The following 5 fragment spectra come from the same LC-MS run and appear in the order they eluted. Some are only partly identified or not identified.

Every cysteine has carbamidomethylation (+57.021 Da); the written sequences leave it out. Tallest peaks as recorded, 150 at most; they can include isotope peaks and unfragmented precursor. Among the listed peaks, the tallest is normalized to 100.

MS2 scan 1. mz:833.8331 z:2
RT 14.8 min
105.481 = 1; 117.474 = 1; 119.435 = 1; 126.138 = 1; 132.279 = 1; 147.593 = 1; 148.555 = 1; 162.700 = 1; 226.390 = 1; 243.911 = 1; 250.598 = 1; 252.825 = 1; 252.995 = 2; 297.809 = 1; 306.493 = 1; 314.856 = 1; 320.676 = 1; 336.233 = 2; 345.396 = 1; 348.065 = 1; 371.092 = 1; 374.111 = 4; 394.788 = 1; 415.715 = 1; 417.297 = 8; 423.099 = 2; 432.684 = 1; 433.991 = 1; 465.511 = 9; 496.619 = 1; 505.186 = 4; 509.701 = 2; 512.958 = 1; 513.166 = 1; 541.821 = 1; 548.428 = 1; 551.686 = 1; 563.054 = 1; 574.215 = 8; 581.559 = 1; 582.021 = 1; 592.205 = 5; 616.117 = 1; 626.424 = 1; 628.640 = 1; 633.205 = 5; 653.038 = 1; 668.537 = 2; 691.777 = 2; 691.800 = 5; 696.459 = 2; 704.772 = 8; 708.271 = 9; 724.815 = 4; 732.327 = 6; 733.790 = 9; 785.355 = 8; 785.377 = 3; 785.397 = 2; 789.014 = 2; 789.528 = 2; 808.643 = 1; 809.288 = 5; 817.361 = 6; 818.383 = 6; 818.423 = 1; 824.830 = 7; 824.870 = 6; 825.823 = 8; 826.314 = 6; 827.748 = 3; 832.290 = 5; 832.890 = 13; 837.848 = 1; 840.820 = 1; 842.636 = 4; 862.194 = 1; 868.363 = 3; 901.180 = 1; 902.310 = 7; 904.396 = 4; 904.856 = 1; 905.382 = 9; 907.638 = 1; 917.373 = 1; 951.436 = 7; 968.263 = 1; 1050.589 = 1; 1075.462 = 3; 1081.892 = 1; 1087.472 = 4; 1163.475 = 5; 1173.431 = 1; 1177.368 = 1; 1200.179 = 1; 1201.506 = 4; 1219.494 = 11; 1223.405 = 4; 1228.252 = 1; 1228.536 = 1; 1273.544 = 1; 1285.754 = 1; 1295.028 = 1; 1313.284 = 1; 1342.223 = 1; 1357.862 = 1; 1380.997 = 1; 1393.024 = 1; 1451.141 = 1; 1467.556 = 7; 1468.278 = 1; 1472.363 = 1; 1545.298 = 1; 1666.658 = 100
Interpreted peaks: y6 817.36, y7 904.40, y9 1075.46, y13 2+ 733.79, b6 592.21, y11-H2O 1201.51, prec-H2O 2+ 824.83, prec 1666.66
Proposed peptide: AESCGSGNSTGY[+79.9663]QIR 0.85; something unlisted 0.15
Organism: Homo sapiens
Order not fixed by the main ion series: A1-E2, S3-S6, G7-N8, T10-R15

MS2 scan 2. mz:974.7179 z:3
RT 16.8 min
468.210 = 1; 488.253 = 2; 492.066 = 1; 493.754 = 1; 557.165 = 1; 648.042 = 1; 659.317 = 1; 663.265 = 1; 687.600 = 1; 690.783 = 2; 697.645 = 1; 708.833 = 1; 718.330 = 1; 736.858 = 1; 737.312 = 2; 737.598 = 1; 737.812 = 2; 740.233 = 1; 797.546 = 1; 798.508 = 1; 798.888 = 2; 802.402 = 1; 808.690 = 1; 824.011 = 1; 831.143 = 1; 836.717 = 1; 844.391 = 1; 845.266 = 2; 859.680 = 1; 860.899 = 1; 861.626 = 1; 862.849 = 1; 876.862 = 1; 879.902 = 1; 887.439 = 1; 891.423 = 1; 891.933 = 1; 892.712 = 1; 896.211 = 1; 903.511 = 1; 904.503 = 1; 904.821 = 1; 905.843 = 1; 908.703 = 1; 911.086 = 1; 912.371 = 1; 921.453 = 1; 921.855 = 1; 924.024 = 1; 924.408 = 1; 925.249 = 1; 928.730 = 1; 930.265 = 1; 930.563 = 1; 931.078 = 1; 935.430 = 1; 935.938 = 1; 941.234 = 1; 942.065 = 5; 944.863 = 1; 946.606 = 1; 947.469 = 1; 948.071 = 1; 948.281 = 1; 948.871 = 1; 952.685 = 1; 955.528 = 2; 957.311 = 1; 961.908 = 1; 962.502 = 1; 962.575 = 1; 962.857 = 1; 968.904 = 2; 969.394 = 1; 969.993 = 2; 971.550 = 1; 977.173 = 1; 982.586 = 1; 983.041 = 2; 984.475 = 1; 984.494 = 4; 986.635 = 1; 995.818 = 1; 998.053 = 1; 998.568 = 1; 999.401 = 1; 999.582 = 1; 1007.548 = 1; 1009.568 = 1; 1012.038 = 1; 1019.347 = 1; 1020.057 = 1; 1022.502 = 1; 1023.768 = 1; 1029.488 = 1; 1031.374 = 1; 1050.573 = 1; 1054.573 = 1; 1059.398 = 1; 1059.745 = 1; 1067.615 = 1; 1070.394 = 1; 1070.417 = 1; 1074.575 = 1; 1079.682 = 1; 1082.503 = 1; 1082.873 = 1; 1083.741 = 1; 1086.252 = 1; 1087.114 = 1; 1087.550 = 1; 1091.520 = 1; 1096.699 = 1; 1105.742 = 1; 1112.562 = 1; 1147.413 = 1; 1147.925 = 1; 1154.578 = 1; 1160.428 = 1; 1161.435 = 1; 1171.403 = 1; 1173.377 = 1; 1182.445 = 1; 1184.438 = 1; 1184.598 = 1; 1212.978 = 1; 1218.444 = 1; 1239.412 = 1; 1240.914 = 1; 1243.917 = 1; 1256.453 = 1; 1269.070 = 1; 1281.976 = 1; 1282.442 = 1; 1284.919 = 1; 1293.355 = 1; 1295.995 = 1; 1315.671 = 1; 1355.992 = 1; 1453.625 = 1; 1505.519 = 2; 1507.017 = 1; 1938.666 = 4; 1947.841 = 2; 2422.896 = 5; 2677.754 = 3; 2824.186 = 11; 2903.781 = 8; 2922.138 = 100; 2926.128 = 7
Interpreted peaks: y5 488.25, y9 887.44, y10 984.49, y17 2+ 891.42, y24 2+ 1296.00, b8 845.27, b17 1938.67, b21 2+ 1182.45, b24 2+ 1281.98, b11-H3PO4 1171.40, prec-H3PO4 3+ 942.07, prec 2922.14
Proposed peptide: TTES[+79.9663]GSDSES[+79.9663]KPDQEAEPQEAAGAQGR 0.20; TTESGS[+79.9663]DSES[+79.9663]KPDQEAEPQEAAGAQGR 0.10; TTES[+79.9663]GSDS[+79.9663]ESKPDQEAEPQEAAGAQGR 0.05; something unlisted 0.65

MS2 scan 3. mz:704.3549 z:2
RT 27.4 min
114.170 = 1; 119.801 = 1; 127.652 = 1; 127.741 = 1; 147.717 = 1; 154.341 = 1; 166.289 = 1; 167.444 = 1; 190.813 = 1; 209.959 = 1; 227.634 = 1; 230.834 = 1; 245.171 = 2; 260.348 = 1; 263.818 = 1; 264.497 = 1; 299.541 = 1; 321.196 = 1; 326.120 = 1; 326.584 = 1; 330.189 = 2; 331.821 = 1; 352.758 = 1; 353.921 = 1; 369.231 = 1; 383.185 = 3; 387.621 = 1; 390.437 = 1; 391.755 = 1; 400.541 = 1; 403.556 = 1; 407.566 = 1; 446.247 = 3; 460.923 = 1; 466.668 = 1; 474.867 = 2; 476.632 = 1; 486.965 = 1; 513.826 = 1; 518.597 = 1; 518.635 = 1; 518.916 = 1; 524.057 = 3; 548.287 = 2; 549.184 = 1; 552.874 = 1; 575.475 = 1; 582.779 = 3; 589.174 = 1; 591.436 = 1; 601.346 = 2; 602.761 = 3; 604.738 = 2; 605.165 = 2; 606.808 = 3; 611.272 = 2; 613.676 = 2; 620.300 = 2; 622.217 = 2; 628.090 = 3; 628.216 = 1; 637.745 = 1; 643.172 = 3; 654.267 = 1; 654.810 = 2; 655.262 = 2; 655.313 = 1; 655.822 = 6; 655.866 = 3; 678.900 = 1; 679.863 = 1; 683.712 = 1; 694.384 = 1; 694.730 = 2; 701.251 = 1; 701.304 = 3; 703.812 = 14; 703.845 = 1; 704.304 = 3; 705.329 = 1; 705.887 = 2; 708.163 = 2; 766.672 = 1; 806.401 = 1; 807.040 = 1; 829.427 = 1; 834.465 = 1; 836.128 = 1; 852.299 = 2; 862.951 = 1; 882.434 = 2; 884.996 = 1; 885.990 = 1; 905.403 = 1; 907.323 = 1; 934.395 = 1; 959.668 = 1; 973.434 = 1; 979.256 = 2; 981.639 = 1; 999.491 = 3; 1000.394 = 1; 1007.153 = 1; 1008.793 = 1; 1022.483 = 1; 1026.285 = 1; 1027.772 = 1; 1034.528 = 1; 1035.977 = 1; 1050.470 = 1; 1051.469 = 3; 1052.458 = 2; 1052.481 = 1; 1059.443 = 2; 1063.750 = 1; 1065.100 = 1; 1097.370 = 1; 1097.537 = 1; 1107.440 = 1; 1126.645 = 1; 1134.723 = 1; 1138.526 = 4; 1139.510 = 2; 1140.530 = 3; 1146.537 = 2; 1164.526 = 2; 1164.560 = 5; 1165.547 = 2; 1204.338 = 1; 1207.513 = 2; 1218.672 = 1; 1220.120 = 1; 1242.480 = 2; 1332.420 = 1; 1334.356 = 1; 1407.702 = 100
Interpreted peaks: y10 1138.53, b9 1051.47, b10 1164.56, b10 2+ 582.78, b8-NH3 905.40, b10-H2O 1146.54, prec 1407.70, b9 13C 1052.48
Proposed peptide: RIPY[+79.9663]APSGEIPK 0.45; RIPYAPS[+79.9663]GEIPK 0.45
Organism: Homo sapiens

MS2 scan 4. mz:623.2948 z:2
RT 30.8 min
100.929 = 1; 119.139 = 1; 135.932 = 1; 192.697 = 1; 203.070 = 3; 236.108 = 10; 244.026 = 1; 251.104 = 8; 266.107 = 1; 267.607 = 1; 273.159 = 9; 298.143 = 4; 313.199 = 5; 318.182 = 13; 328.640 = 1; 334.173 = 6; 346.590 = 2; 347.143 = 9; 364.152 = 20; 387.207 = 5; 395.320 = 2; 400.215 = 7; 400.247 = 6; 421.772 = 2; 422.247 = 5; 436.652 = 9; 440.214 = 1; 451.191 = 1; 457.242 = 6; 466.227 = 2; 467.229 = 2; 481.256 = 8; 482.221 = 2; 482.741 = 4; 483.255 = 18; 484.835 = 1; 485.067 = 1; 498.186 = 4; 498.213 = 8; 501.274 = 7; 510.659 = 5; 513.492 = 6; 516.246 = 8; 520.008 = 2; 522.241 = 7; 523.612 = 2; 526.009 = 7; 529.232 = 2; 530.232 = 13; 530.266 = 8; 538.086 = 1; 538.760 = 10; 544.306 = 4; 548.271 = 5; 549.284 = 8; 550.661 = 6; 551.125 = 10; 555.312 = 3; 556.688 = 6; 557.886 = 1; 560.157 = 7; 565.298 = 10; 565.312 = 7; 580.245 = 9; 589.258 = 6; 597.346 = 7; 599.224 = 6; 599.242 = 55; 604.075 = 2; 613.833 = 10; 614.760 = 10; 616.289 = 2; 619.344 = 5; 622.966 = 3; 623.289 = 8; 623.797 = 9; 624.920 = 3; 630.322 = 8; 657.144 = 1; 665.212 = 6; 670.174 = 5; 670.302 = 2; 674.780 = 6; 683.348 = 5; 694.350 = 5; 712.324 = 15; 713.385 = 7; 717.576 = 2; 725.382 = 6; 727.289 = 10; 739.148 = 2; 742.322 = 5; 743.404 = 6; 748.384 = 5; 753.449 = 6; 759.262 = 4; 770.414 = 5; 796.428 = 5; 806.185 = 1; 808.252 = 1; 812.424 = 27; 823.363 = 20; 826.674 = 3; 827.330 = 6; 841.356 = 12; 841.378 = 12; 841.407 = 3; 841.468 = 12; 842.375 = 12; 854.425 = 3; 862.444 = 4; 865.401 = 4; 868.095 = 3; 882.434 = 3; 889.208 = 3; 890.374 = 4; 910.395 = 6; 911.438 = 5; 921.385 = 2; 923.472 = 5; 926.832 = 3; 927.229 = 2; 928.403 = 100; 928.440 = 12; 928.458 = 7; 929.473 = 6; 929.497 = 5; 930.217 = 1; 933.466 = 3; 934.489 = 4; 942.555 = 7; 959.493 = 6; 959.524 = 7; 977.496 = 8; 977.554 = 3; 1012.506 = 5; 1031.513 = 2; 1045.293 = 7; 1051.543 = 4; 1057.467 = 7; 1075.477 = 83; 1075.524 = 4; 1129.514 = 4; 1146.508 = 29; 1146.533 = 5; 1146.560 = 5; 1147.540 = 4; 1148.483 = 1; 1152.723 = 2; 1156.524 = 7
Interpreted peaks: y4 498.19, y5 599.24, y6 712.32, y7 841.38, y8 928.40, y9 1075.48, y10 1146.51, b3 318.18, b7 748.38, y4-H3PO4 400.22, y5-H3PO4 501.27, y7-H3PO4 743.40, y7-H2O 823.36, y8-H2O 910.40, y9-H3PO4 977.50, y9-H2O 1057.47, y9-H2O 2+ 529.23, b4-H2O 387.21, b5-H2O 516.25, prec 2+ 623.29, internal FSE 364.15, y7 13C 842.38
Proposed peptide: VAFSEITS[+79.9663]PSK 0.55; VAFSEITSPS[+79.9663]K 0.45
Organism: Homo sapiens

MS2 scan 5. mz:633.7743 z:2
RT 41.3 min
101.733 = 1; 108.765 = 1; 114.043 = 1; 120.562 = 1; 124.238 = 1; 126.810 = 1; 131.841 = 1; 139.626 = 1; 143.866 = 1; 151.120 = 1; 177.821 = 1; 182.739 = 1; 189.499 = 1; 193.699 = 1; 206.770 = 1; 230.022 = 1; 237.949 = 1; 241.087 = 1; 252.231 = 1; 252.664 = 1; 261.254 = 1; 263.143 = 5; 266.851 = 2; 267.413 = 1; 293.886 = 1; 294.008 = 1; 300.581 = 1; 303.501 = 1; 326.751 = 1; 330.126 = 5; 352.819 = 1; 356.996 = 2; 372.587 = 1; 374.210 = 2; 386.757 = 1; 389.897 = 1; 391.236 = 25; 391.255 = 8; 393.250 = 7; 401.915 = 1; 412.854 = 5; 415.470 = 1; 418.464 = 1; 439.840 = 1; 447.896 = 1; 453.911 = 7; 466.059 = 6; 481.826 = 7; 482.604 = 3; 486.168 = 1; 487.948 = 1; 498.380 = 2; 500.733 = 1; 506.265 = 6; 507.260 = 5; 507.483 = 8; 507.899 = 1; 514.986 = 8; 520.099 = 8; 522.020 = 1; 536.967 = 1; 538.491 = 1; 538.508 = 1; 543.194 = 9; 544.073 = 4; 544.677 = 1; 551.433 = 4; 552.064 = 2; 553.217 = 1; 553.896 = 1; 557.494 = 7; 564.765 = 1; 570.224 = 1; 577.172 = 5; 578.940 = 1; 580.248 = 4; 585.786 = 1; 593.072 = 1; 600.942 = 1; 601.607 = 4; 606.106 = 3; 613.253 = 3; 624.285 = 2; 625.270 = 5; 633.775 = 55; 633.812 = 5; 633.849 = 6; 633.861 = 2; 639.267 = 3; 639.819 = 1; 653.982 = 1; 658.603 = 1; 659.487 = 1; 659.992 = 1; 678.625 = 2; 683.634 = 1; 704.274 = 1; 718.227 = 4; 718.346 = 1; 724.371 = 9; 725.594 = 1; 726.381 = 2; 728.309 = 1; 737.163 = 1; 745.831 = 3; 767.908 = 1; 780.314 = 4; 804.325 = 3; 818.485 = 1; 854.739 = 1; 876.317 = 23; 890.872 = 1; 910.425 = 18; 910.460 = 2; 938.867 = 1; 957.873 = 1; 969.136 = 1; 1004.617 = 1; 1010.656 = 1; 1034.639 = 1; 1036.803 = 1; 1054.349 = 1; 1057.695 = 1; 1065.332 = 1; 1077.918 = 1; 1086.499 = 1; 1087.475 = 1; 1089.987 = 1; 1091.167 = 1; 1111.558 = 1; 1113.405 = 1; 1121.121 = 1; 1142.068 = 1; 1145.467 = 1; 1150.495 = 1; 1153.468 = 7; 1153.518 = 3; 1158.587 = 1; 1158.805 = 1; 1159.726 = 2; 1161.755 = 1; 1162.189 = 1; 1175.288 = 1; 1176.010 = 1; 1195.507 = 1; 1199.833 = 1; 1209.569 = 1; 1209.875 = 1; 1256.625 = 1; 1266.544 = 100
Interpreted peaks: y3 391.24, y4 506.27, y6 724.37, y8 910.43, y9 1153.47, b4 543.19, b7 876.32, y3-NH3 374.21, prec-NH3 2+ 625.27, prec 2+ 633.78, prec 1266.54, internal Y[+79.9663]GEF 577.17
Proposed peptide: LY[+79.9663]GEFADPFK 0.99
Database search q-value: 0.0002
Organism: Homo sapiens
Order not fixed by the main ion series: G3-E4, F5-A6, P8-K10

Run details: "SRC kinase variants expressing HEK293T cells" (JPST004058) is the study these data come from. Origin (species): Homo sapiens. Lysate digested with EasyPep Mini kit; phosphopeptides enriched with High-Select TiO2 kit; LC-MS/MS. Sample details: strain: HEK293T; material: cell lysate; extract: TiO2 phosphopeptide enrichment. Peptides were produced with trypsin as the protease.